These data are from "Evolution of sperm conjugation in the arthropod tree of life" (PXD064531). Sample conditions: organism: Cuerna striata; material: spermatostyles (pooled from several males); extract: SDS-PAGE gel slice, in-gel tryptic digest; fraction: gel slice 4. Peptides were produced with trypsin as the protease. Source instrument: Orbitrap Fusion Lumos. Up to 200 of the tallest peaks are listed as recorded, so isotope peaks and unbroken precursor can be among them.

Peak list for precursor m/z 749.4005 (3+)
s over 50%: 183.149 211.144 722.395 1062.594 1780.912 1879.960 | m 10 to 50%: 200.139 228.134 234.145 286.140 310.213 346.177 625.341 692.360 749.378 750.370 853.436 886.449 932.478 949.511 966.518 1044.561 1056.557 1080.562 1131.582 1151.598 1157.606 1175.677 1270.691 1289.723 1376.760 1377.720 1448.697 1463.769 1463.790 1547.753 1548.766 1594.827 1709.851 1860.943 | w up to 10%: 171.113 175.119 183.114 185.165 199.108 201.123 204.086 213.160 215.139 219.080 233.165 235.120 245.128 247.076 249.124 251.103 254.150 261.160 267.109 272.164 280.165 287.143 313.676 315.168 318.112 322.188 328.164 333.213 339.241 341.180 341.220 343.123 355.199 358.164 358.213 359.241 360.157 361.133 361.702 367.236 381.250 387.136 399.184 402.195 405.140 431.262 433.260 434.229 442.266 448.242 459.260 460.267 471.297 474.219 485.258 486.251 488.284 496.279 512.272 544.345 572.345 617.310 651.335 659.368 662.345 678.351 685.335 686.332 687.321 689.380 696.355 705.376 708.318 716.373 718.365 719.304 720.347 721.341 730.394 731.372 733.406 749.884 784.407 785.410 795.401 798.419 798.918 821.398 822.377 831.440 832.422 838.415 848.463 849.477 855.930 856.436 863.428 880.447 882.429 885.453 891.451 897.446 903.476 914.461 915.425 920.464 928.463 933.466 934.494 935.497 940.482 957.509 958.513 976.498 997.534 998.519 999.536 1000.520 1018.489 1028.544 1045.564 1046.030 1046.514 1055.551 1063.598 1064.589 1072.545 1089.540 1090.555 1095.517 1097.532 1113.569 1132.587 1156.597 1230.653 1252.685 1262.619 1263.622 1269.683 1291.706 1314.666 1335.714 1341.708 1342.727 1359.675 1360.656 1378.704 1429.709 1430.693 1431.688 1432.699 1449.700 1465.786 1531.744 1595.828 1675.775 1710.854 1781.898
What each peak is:
| m/z | ion |
|---|---|
| 234.145 | y2 |
| 254.150 | b3 |
| 286.140 | int VAD |
| 287.143 | int VAD 13C |
| 310.213 | int VPL |
| 315.168 | int SNI |
| 318.112 | int ADM |
| 333.213 | y3 |
| 339.241 | a4 |
| 341.220 | int NIL |
| 360.157 | int PFD |
| 367.236 | b4 |
| 381.250 | int PLVA |
| 402.195 | int SSNI |
| 442.266 | int NILT |
| 448.242 | y4 |
| 496.279 | int PLVAD |
| 692.360 | y6 |
| 730.394 | y20^3+ |
| 831.440 | y7-NH3 |
| 848.463 | y7 |
| 882.429 | y16-NH3^2+ |
| 932.478 | y8-NH3 |
| 940.482 | y17^2+ |
| 949.511 | y8 |
| 998.519 | b19-NH3^2+ |
| 1062.594 | y9 |
| 1063.598 | y9 13C |
| 1175.677 | y10 |
| 1289.723 | y11 |
| 1376.760 | y12 |
| 1463.790 | y13 |
| 1594.827 | y14 |
| 1595.828 | y14 13C |
| 1709.851 | y15 |
| 1710.854 | y15 13C |
| 1879.960 | y17 |
Matches:
* GVPLVADMSSNILTRPFDVSK	99%
Mods: none; Theoretical neutral mass: 2245.1777 Da; Intensity explained: 30%; Bonds covered: 16 of 20; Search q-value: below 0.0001; Protein match: phosphoserine transaminase (g.21262, A0A1B6FLF7); Order not shown by the fragments: V2-P3, V5-A6, P16-F17, S20-K21
Probably mixed in: TPFLLSGTDYANLMPHELAR, 3+, precursor 749.38. Ions: y1 175.119, b2 199.108, b3 346.177, y3 359.241, b4 459.260, y4 488.284, b5 572.345, y5 625.341, y6 722.395, y7 853.436, y8 966.518, y9 1080.562, y10 1151.598, y11 1314.666